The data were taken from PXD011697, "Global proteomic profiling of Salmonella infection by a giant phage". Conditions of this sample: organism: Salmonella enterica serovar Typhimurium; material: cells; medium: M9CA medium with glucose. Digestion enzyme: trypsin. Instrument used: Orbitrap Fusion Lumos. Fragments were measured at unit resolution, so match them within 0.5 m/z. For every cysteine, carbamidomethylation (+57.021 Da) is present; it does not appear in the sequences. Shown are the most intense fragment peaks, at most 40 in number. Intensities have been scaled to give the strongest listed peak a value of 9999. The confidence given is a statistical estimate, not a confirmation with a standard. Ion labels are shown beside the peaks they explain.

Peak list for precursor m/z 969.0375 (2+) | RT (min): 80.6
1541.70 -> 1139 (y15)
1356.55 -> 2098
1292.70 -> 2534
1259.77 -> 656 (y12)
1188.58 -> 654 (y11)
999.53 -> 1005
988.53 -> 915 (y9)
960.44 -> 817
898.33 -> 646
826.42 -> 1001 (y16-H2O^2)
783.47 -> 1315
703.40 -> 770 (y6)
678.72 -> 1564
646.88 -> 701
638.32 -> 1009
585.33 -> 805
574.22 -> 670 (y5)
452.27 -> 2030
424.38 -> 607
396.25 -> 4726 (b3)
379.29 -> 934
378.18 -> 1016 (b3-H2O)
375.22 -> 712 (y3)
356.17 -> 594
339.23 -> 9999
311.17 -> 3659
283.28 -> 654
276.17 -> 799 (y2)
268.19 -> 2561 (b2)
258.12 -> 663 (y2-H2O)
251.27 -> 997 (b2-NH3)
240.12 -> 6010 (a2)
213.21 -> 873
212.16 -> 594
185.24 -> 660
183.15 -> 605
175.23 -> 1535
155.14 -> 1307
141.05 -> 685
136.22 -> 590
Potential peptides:
1) [+26.0157]-LKQPANATVTAIEQAVEK 0.90
Modified residues: an acetaldehyde adduct on the N-terminus
Mass error: -1.3 ppm
Bond coverage: 9 of 17
Observed mass: 1936.060 Da
Stretches of unproven order: L1-K2, P4-N6, T8-V9, T10-I12, Q14-A15, E17-K18